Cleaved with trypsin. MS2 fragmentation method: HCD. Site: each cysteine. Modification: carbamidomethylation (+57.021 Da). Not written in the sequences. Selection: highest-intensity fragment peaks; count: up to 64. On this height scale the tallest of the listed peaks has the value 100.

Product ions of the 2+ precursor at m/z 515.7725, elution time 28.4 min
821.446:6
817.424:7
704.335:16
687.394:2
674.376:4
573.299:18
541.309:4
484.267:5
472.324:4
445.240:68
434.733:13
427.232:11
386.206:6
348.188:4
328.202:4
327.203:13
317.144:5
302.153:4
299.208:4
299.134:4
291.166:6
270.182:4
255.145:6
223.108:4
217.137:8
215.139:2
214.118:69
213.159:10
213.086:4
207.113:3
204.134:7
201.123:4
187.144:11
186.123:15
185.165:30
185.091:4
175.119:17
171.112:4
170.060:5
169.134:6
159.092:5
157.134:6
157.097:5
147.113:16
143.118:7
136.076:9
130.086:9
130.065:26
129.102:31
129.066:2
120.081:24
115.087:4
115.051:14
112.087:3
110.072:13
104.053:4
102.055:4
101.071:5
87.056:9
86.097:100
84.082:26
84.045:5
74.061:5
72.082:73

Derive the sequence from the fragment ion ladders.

The precursor sits at m/z 515.7725 with charge 2+, so the neutral mass is 1029.530 Da.

The y ions, taken from the C-terminus, build up from water plus a proton (19.018):
y1 147.113: +128.095 = K
y2 204.134: +57.021 = G
y3 291.166: +87.032 = S
y4 348.188: +57.022 = G
y5 445.240: +97.052 = P
y(n) 573.299: +128.059 = a gap consistent with Q, or A + G
y(n) 704.335: +131.036 = M
y(n) 817.424: +113.089 = L/I
The last y ion falls 213.11 short of MH+, which corresponds to a gap consistent with G + R, or N + V

We read the b series from the N-terminus, starting from a proton (1.007):
b(n) 115.051: +114.044 = a mass that would fit N, or G + G
b(n) 214.118: +99.067 = V
b(n) 327.203: +113.085 = L/I

Reading, N- to C-terminus: [114.044 Da]VLM[128.059 Da]PGSGK (unresolved stretches are given as masses). L stands for leucine or isoleucine, which have the same mass.

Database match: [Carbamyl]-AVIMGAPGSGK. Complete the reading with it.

114.044 Da is [Carbamyl]-A, whose residues add up to 114.043.
128.059 Da is GA, whose residues add up to 128.059.
Total: 1029.528 Da calculated, 1029.530 Da from the precursor.

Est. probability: 0.99
Interpreted peaks: immonium V 72.082 | immonium K-NH3 84.082 | immonium L/I 86.097 | a1 87.056 | int(GA-CO) 101.071 | immonium M 104.053 | b1 115.051 | int(GA) 129.066 | y1-H2O 129.102 | y1-NH3 130.086 | y1 147.113 | int(VI-CO) 185.165 | a2 186.123 | y2 204.134 | int(VI) 213.159 | b2 214.118 | y3 291.166 | int(PGSG) 299.134 | a3 299.208 | int(IMG) 302.153 | b3 327.203 | y4 348.188 | y5-H2O 427.232 | y5 445.240 | y7 573.299 | y8 704.335 | y9 817.424